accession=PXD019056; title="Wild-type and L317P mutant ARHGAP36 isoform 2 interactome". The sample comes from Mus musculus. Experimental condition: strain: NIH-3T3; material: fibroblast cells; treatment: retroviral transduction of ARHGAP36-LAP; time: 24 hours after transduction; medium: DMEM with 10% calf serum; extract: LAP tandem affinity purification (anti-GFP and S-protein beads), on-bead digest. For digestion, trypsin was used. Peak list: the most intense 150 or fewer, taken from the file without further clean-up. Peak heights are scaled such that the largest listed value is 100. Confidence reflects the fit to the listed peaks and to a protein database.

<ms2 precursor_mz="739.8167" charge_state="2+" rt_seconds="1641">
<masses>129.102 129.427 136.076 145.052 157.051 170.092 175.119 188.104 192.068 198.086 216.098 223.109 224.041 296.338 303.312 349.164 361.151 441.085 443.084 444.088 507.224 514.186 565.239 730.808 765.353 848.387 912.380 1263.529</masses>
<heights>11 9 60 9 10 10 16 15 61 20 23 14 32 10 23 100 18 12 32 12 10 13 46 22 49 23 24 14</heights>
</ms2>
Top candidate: QSYSTM[Oxidation]SITDC[Propionamide]R
Estimated probability: 99%
Elemental formula: C58H95N17O24S2 | Precursor mass error: +0.8 ppm | Explained intensity: 63% | Backbone bonds with an ion: 7 of 11 | Protein match: Ribonuclease pancreatic (RNASE1, P61823) | Protein positions: 100-111 | Observed mass: 1477.619 Da | Termini: one end was not made by the enzyme | Stretches of unproven order: Q1-S2, Y3-S4, S7-I8, T9-D10
What each peak is: 175.12 y1, 349.16 y2, 565.24 y4, 765.35 y6, 912.38 y7, 507.22 y8(2+), 1263.53 y10, 216.10 b2, 848.39 y7-64, 198.09 b2-18, 361.15 b3-18, 188.10 a2, 730.81 parent-18(2+), 136.08 Y immonium